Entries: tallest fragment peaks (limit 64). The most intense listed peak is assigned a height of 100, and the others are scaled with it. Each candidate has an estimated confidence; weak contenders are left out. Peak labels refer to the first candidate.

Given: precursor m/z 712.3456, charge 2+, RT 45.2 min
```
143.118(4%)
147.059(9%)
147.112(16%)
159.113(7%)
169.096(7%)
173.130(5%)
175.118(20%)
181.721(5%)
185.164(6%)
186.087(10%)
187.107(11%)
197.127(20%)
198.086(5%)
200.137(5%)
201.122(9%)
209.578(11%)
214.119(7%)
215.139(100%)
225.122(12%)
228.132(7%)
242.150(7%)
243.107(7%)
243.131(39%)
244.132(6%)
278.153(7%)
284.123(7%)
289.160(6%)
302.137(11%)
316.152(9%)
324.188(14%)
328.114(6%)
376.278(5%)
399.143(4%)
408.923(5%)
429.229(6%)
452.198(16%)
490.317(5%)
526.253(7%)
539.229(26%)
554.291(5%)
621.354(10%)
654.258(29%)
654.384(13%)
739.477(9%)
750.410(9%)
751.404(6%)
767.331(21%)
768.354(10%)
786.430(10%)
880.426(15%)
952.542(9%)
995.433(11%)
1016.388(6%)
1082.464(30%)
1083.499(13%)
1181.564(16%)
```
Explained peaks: {"y_1+": 147.112, "int VS-CO": 159.113, "int VS-H2O": 169.096, "int VS": 187.107, "a_2+": 215.139, "b_2-H2O+": 225.122, "b_2+": 243.131, "y_2+": 278.153, "int SDL": 316.152, "b_3-H2O+": 324.188, "b_4+": 429.229, "y_3+": 452.198, "b_5-H2O+": 526.253, "y_4+": 539.229, "y_5+": 654.258, "y_6+": 767.331, "y_7+": 880.426, "y_9+": 1082.464, "y_10+": 1181.564}
Candidate peptides:
#1 EIVSDLIDSC(pam)MK: 0.90
PTMs: propionamide on C10
Formula: C59H102N14O22S2
Backbone bonds with an ion: 10 of 11
Stretches of unproven order: E1-I2

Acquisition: This one is from Homo sapiens. Recorded for this sample: material: spermatozoa; clinical group: healthy normozoospermic fertile. Proteolysis was carried out with trypsin. Spectra from Q Exactive HF.